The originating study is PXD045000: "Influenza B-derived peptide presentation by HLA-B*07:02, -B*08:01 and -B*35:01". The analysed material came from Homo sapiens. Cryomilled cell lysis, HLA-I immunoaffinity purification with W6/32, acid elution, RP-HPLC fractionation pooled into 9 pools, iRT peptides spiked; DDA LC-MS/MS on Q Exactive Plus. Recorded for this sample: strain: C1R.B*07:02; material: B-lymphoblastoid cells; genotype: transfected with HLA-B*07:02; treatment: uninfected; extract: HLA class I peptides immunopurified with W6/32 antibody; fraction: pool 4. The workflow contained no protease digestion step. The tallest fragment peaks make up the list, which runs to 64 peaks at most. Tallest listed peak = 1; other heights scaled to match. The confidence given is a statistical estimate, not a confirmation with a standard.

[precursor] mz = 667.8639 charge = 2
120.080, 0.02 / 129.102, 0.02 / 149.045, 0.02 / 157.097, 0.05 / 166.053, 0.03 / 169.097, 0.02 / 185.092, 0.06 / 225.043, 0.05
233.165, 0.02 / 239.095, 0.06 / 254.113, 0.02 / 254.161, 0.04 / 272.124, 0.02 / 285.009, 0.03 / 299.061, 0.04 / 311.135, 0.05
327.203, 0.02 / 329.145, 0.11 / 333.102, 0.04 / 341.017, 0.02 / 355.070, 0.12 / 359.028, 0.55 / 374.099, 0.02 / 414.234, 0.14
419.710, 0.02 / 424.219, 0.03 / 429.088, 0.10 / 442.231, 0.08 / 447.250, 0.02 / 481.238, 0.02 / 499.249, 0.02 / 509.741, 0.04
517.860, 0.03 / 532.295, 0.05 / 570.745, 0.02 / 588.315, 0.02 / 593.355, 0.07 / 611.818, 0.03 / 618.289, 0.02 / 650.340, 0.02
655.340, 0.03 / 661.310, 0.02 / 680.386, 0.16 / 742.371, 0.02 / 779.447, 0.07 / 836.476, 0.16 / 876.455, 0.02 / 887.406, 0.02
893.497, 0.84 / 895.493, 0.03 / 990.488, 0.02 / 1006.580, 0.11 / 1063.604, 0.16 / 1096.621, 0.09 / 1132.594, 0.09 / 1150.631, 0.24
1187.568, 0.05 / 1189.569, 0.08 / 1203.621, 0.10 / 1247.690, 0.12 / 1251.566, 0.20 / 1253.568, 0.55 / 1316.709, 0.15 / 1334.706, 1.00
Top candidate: SPSGIGGVSPRHAL [99%]
Mods: none; Monoisotopic mass: 1333.7102 Da; Share of listed intensity explained: 45%; Backbone bonds with an ion: 11 of 13; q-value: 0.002; Source protein: Protein Smaug homolog 2 (SAMD4B, Q5PRF9); Position in protein: 592-605; Taxon: Homo sapiens
Explained peaks: y5 593.355 | y6 680.386 | y7 779.447 | y8 836.476 | y9 893.497 | y9++ 447.250 | y10 1006.580 | y11 1063.604 | y11++ 532.295 | y12 1150.631 | y13 1247.690 | b2 185.092 | b3 272.124 | b4 329.145 | b5 442.231 | b6 499.249 | b8 655.340 | b9 742.371 | b12 1132.594 | b13 1203.621 | y9-NH3 876.455 | b3-H2O 254.113 | b4-H2O 311.135 | b5-H2O 424.219 | b6-H2O 481.238 | a2 157.097 | a5 414.234 | int PR 254.161 | int IGGV 327.203